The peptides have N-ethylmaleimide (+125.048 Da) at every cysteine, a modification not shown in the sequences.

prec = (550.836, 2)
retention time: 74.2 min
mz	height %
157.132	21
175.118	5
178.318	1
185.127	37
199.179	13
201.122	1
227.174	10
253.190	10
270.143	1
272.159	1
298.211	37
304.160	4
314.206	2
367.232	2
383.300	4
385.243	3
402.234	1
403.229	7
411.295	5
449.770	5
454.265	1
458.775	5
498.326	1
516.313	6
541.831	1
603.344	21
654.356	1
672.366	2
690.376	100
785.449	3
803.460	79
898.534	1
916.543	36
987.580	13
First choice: LAILSSLVER
Assignment confidence: 99%
Chemical formula: C49H89N13O15
Calculated monoisotopic mass: 1099.6601 Da
Matched intensity: 96%
Bond coverage: 9 of 9
Observed mass: 1099.657 Da
Order not fixed by the main ion series: none
Peak identities: y6 at 690.376 | y7 at 803.460 | b2 at 185.127 | b3 at 298.211 | y8 at 916.543 | y5 at 603.344 | a2 at 157.132 | internal-IL-CO at 199.179 | y9 at 987.580 | internal-IL at 227.174 | y3 at 403.229 | y4 at 516.313 | y1 at 175.118 | y8-H2O 2+ at 449.770 | y8 2+ at 458.775 | b4 at 411.295 | a4 at 383.300 | y2 at 304.160 | internal-AILS at 385.243 | y7-H2O at 785.449 | y6-H2O at 672.366 | internal-ILS at 314.206 | internal-LS at 201.122 | precursor-H2O 2+ at 541.831 | b5 at 498.326 | y7 2+ at 402.234 | y8-H2O at 898.534

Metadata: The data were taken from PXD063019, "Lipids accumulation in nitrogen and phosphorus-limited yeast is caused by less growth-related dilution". Species listed for the study: Yarrowia lipolytica and Rhodotorula toruloides. Recorded for this sample: strain: IFO0880; material: cells; method: label-free data-dependent acquisition, Orbitrap Fusion Lumos. Enzyme: trypsin. MS/MS fragmentation: HCD.